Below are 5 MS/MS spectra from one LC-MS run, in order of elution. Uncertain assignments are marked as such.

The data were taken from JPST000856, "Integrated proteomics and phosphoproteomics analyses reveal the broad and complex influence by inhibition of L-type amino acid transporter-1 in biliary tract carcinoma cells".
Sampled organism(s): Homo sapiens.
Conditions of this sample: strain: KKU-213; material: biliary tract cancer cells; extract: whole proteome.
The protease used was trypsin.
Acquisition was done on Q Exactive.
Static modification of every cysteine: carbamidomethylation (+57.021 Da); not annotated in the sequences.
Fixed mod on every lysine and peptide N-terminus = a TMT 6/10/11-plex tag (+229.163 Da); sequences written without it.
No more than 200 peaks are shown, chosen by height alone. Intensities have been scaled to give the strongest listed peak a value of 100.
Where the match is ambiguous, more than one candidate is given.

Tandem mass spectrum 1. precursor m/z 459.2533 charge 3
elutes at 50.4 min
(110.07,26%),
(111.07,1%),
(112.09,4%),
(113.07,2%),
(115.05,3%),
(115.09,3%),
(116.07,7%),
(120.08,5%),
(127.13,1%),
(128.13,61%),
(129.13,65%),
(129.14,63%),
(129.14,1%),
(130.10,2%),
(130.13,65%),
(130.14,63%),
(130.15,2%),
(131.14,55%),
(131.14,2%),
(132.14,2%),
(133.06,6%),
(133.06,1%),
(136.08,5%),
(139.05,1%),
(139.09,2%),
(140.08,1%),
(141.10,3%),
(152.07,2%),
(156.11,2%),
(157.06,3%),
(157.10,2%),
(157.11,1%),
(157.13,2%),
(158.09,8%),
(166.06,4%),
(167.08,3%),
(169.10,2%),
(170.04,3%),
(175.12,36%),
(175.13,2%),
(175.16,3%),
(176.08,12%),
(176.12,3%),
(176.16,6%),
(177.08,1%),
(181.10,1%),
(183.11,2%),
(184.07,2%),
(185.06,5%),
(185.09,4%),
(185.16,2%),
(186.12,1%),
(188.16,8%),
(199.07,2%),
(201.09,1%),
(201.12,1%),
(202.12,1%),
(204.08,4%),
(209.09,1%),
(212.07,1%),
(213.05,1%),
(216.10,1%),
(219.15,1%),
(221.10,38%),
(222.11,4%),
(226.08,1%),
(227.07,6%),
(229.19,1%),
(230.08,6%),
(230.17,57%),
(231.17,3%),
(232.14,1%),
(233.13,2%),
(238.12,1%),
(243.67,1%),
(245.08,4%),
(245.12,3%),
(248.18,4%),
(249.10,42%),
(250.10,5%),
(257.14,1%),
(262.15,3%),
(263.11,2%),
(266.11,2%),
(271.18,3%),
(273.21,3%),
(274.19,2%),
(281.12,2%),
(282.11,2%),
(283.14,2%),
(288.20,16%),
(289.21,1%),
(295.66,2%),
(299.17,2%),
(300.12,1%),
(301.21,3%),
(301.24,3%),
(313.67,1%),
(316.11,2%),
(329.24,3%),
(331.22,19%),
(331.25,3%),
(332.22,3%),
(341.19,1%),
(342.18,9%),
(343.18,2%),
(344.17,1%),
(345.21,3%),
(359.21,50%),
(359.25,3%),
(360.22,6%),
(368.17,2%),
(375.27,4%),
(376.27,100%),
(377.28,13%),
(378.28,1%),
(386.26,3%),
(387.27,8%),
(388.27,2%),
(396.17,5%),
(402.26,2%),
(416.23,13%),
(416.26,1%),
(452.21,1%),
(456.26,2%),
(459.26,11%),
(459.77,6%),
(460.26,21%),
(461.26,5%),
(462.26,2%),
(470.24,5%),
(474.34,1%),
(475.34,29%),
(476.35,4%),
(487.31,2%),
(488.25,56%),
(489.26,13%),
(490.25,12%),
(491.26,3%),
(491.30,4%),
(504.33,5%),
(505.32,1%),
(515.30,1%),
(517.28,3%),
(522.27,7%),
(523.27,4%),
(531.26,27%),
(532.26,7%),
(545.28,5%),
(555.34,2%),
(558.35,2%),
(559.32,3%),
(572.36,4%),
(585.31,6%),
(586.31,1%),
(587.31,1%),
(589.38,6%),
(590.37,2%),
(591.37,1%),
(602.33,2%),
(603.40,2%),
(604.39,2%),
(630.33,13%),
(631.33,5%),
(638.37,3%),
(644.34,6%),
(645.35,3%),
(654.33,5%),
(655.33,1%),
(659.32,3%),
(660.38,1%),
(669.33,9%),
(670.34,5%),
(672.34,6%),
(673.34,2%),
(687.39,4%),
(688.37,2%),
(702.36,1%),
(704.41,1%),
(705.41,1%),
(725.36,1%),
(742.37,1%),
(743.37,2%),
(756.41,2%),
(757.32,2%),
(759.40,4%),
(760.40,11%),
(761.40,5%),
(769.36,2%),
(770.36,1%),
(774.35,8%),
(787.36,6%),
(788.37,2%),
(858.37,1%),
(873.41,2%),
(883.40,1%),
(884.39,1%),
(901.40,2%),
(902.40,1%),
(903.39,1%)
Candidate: EEPSN[Deamidated]NVK 98%
PTMs: deamidation on N5
Assignments: y1 = 376.27, y2 = 475.34, y3 = 589.38, y4 = 704.41, b1 = 359.21, b2 = 488.25, b3 = 585.31, b4 = 672.34, b5 = 787.36, b6 = 901.40, y1-NH3 = 359.25, y3-NH3 = 572.36, y4-NH3 = 687.39, b2-H2O = 470.24, b4-H2O = 654.33, b5-H2O = 769.36, b6-H2O = 883.40, a1 = 331.22, a4 = 644.34, a6 = 873.41, int. PSN[Deamidated]-H2O = 282.11, int. PSN[Deamidated] = 300.12, cleaved tag = 230.17, tag reporter = 127.13, tag reporter = 128.13, tag reporter = 129.13, tag reporter = 129.14, tag reporter = 129.14, tag reporter = 130.13, tag reporter = 130.14, tag reporter = 130.15, tag reporter = 131.14, tag reporter = 131.14, tag reporter 13C = 132.14, cleaved tag 13C = 231.17, a1 13C = 332.22, b1 13C = 360.22, y1 13C = 377.28, y1 13C2 = 378.28, y2 13C = 476.35, b2 13C = 489.26, b3 13C = 586.31, a4 13C = 645.35, b4-H2O 13C = 655.33, b4 13C = 673.34, y4 13C = 705.41, b5-H2O 13C = 770.36, b5 13C = 788.37, b6 13C = 902.40

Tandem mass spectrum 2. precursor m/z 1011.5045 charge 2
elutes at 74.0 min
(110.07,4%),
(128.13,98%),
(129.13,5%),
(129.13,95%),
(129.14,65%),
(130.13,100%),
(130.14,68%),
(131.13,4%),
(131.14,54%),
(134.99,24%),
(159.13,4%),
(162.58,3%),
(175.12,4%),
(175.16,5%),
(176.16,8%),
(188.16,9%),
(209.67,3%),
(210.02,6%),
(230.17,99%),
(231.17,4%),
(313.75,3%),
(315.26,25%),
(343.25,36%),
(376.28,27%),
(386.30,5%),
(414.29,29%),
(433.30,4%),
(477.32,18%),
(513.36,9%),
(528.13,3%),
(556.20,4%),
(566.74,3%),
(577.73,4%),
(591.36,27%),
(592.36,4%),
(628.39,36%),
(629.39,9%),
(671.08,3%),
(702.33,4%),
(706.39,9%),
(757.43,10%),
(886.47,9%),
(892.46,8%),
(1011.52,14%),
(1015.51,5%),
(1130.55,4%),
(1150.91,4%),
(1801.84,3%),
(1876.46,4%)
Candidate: LAVDEEEN[Deamidated]ADN[Deamidated]NTK 75% / LAVDEEENADN[Deamidated]NTK as its M+1 isotope 20%
Assignments (top candidate): y1 = 376.28, y2 = 477.32, y3 = 591.36, y4 = 706.39, y6 = 892.46, b1 = 343.25, b2 = 414.29, b3 = 513.36, b4 = 628.39, b5 = 757.43, b6 = 886.47, b7 = 1015.51, a1 = 315.26, a2 = 386.30, cleaved tag = 230.17, tag reporter = 128.13, tag reporter = 129.13, tag reporter = 129.13, tag reporter = 129.14, tag reporter = 130.13, tag reporter = 130.14, tag reporter = 131.13, tag reporter = 131.14, cleaved tag 13C = 231.17, y3 13C = 592.36, b4 13C = 629.39

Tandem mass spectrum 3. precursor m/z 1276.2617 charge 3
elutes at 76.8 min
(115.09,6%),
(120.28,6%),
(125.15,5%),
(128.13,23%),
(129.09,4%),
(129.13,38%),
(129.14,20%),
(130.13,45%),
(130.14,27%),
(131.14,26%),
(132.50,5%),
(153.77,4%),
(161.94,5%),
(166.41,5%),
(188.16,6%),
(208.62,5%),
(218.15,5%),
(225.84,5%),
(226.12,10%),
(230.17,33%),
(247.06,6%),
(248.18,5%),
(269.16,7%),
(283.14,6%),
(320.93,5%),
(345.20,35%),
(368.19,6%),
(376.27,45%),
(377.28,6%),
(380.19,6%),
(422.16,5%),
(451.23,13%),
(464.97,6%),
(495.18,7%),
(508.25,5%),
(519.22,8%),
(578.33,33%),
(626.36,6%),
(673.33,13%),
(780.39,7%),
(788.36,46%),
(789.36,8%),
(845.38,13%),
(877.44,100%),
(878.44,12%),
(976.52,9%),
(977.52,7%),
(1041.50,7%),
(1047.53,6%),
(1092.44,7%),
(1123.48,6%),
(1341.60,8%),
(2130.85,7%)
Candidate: N[Deamidated]AEQN[Deamidated]GPVDGQGDNPGPQAAEQGTDTAVPSDSDK 90%
PTMs: deamidation on N1 and deamidation on N5
Assignments: y1 = 376.27, y3 = 578.33, y5 = 780.39, y6 = 877.44, y7 = 976.52, b1 = 345.20, b4 = 673.33, b5 = 788.36, b6 = 845.38, b8 = 1041.50, b11 = 1341.60, int. PQ = 226.12, int. GPQ = 283.14, int. PQAA = 368.19, int. PGPQ = 380.19, int. PGPQA = 451.23, cleaved tag = 230.17, tag reporter = 128.13, tag reporter = 129.13, tag reporter = 129.14, tag reporter = 130.13, tag reporter = 130.14, tag reporter = 131.14, y1 13C = 377.28, b5 13C = 789.36, y6 13C = 878.44, y7 13C = 977.52

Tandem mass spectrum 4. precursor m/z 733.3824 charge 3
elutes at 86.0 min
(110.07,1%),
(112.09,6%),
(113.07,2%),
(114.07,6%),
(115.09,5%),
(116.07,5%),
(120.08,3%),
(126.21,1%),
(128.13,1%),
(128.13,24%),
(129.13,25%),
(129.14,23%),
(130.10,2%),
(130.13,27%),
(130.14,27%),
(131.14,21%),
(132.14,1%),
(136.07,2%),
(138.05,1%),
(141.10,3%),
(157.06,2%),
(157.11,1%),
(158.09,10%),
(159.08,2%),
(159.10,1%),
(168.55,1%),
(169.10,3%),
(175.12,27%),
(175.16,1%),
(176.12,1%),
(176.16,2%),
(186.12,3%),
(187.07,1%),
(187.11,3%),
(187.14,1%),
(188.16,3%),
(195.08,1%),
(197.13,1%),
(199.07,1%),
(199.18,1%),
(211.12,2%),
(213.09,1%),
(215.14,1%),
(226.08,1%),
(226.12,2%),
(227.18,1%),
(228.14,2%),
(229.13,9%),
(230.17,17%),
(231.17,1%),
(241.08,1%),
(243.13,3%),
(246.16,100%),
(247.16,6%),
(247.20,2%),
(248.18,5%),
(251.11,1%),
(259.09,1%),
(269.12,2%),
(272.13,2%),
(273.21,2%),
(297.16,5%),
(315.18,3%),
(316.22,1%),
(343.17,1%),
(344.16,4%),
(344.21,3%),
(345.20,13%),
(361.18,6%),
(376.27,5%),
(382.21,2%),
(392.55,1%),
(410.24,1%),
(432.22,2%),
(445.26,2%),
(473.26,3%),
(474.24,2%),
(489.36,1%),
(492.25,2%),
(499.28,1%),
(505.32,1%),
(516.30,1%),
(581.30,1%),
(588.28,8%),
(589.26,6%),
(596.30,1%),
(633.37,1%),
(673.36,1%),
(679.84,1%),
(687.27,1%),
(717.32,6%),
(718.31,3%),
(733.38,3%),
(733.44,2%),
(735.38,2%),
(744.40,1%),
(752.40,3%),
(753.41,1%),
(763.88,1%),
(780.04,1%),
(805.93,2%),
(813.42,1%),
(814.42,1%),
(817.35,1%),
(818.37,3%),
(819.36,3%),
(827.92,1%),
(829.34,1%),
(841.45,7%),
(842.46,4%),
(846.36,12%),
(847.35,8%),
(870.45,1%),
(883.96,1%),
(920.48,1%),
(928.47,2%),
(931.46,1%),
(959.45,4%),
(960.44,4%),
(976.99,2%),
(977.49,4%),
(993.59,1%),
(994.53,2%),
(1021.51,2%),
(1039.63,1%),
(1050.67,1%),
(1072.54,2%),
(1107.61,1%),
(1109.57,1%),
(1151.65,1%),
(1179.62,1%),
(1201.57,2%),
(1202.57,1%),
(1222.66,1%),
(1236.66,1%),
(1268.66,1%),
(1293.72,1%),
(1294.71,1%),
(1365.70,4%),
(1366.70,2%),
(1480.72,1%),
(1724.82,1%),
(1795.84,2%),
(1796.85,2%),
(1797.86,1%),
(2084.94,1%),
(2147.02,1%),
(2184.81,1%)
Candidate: N[Deamidated]ENEEILERPAQLAN[Deamidated]AR 65% / NEN[Deamidated]EEILERPAQLAN[Deamidated]AR 30%
Assignments (top candidate): y1 = 175.12, y2 = 246.16, y3 = 361.18, y4 = 432.22, y6 = 673.36, y7 = 744.40, y8 = 841.45, y9++ = 499.28, y14++ = 805.93, b1 = 345.20, b2 = 474.24, b3 = 588.28, b4 = 717.32, b5 = 846.36, b6 = 959.45, b7 = 1072.54, b8 = 1201.57, b13++ = 883.96, b15++ = 976.99, y1-H2O = 157.11, y1-NH3 = 158.09, y2-H2O = 228.14, y2-NH3 = 229.13, y3-H2O = 343.17, y3-NH3 = 344.16, y10-NH3 = 1109.57, y11-NH3 = 1222.66, b5-NH3 = 829.34, a5 = 818.37, a6 = 931.46, parent+++ = 733.38, int. PA-CO = 141.10, int. AN[Deamidated]-CO = 159.08, int. PA = 169.10, int. AN[Deamidated] = 187.07, int. IL-CO = 199.18, int. EI-CO = 215.14, int. IL = 227.18, int. EE-H2O = 241.08, int. EI = 243.13, int. EE = 259.09, int. PAQ = 297.16, int. PAQL = 410.24, int. PAQLAN[Deamidated] = 596.30, imm. R-NH3 = 112.09, cleaved tag = 230.17, tag reporter = 128.13, tag reporter = 128.13, tag reporter = 129.13, tag reporter = 129.14, tag reporter = 130.13, tag reporter = 130.14, tag reporter = 131.14, tag reporter 13C = 132.14, y1-NH3 13C = 159.10, y1 13C = 176.12, cleaved tag 13C = 231.17, y2 13C = 247.16, y8 13C = 842.46, b15++ 13C = 977.49, b8 13C = 1202.57

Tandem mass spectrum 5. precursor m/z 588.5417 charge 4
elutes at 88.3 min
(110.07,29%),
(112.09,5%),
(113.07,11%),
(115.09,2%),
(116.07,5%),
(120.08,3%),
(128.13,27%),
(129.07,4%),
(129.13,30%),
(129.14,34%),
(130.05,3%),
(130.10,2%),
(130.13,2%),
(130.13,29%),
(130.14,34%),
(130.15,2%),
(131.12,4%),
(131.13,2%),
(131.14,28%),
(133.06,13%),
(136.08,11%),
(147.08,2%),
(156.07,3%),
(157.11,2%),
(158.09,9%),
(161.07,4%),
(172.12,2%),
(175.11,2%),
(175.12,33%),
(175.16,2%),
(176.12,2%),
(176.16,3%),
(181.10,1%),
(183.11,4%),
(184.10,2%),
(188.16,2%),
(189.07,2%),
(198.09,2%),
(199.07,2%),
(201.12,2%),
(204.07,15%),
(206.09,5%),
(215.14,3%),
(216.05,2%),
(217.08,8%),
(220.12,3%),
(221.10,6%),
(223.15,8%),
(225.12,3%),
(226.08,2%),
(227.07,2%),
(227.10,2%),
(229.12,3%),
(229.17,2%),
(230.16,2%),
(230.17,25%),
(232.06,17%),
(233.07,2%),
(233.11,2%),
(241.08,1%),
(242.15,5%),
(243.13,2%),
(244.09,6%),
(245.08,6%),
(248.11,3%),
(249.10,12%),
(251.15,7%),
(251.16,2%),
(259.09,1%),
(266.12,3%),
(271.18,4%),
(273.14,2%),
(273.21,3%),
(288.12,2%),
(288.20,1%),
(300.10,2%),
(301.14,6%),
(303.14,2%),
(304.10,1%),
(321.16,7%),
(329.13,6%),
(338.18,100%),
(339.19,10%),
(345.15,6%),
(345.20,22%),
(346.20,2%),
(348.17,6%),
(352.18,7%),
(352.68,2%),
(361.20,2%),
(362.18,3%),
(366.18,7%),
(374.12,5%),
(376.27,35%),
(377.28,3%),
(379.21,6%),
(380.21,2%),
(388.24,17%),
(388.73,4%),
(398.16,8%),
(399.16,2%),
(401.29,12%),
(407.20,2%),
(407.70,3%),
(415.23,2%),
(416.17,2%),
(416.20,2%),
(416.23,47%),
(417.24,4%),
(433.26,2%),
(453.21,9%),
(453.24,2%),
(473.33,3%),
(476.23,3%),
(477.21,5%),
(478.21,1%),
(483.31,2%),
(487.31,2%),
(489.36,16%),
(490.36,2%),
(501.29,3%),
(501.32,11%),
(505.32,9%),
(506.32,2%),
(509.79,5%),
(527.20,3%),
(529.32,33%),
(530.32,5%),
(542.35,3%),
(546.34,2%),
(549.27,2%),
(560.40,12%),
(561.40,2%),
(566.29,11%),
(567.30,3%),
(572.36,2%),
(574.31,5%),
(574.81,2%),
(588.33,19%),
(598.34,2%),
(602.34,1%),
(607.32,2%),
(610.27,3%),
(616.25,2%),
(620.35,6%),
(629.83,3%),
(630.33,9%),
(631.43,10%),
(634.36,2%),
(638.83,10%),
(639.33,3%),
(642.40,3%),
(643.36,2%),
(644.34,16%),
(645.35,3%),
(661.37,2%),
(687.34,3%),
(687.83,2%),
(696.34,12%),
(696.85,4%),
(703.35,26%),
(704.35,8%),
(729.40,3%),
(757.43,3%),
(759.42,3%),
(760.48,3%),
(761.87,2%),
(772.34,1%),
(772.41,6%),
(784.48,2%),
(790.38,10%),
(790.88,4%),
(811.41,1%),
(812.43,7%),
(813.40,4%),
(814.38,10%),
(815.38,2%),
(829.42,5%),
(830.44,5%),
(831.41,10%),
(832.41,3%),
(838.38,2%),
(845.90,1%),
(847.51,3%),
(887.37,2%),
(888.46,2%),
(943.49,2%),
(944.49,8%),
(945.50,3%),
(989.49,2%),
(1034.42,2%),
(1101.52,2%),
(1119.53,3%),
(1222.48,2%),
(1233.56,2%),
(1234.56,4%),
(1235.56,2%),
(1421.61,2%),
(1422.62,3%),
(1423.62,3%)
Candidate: DAIN[Deamidated]QGMDEELERDEK 75% / DAINQ[Deamidated]GMDEELERDEK 20%
Assignments (top candidate): y1 = 376.27, y2 = 505.32, y3 = 620.35, y4++ = 388.73, y5++ = 453.24, y6++ = 509.79, y7++ = 574.31, y8++ = 638.83, y9++ = 696.34, y10++ = 761.87, y11++ = 790.38, b1 = 345.20, b2 = 416.23, b3 = 529.32, b4 = 644.34, b5 = 772.41, b6 = 829.42, y2-H2O = 487.31, y3-H2O = 602.34, y4-NH3 = 759.42, y5-NH3 = 888.46, y8-H2O++ = 629.83, y9-H2O++ = 687.34, y12-NH3++ = 845.90, b6-H2O = 811.41, a2 = 388.24, a3 = 501.32, int. GMD = 304.10, int. DEE = 374.12, imm. R-NH3 = 112.09, cleaved tag = 230.17, tag reporter = 128.13, tag reporter = 129.13, tag reporter = 129.14, tag reporter = 130.13, tag reporter = 130.13, tag reporter = 130.14, tag reporter = 130.15, tag reporter = 131.13, tag reporter = 131.14, b1 13C = 346.20, y1 13C = 377.28, b2 13C = 417.24, y2 13C = 506.32, b3 13C = 530.32, y7++ 13C = 574.81, y8++ 13C = 639.33, b4 13C = 645.35, y9-H2O++ 13C = 687.83, y9++ 13C = 696.85, y11++ 13C = 790.88